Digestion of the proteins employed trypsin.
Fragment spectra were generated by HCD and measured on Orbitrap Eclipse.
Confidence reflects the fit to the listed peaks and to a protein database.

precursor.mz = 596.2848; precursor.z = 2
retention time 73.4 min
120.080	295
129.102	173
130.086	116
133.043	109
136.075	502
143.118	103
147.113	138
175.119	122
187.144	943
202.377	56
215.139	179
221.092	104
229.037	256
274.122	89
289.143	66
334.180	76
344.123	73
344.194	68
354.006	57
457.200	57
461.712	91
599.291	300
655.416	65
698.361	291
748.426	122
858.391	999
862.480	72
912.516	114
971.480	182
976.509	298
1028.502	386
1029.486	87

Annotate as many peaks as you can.
175.119 is y1; 599.291 is y4; 698.361 is y5; 858.391 is y6; 971.480 is y7; 1028.502 is y8; 221.092 is b2; 334.180 is b3; 274.122 is internal IC(cam); 120.080 is immonium F; 133.043 is immonium C(cam); 136.075 is immonium Y

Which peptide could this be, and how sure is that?
#1 YGIC(cam)VNFYR	confident

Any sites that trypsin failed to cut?
No, none.

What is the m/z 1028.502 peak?
It is y8 at m/z 1028.502: the last 8 residues (GICVNFYR), charge 1+.